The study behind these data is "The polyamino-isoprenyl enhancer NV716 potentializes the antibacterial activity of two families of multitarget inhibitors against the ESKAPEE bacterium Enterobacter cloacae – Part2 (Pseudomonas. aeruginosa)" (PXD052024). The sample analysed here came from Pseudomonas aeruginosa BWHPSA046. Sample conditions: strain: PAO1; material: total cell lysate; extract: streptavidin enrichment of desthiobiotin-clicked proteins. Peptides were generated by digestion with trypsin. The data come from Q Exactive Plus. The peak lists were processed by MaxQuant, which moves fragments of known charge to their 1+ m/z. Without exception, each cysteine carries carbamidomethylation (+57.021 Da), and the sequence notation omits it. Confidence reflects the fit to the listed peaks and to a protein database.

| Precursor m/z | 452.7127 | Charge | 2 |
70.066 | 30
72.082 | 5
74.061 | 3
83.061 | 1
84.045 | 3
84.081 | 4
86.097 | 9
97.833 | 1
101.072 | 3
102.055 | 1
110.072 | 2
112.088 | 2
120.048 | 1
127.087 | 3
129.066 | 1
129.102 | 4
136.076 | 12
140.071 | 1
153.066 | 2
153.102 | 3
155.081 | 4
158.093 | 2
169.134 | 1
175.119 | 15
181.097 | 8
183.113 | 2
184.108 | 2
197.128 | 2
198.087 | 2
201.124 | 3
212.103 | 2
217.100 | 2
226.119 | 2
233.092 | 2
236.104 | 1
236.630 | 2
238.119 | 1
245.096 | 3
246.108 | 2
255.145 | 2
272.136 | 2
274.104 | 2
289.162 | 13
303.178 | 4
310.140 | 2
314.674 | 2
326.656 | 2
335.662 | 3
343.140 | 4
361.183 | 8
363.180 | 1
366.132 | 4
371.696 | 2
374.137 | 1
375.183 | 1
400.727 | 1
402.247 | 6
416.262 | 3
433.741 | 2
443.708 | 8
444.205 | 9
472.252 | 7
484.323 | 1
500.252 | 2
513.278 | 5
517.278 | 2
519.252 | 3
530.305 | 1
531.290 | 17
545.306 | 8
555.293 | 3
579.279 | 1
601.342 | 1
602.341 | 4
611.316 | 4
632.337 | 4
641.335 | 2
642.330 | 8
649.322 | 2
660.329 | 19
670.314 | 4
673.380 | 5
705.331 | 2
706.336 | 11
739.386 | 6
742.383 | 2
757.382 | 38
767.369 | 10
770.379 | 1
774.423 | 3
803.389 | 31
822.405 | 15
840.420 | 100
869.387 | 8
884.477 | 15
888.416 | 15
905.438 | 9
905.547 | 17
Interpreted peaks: 175.119 y1, 289.162 y2, 402.247 y3, 531.290 y4, 660.329 y5, 757.382 y6, 245.096 b2, 374.137 b3, 158.093 y1-NH3, 272.136 y2-NH3, 513.278 y4-H2O, 181.097 b2-CH4SO, 310.140 b3-CH4SO, 120.048 a1, 217.100 a2, 443.708 precursor-H2O^2, 444.205 precursor-NH3^2, 70.066 imm. P, 84.045 imm. E-H2O, 86.097 imm. L/I, 102.055 imm. E, 112.088 imm. R-NH3
Assignment: M(ox)PEEINR (0.99)
Mods: oxidation on M1
Elemental formula: C36H61N11O14S
Precursor error: -1.3 ppm
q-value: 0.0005
Protein match: UDP-2,3-diacetamido-2,3-dideoxy-D-glucuronate 2-epimerase (wbpI, G3XD61)
Residues: 128-134
Observed mass: 903.411 Da
Order not shown by the fragments: none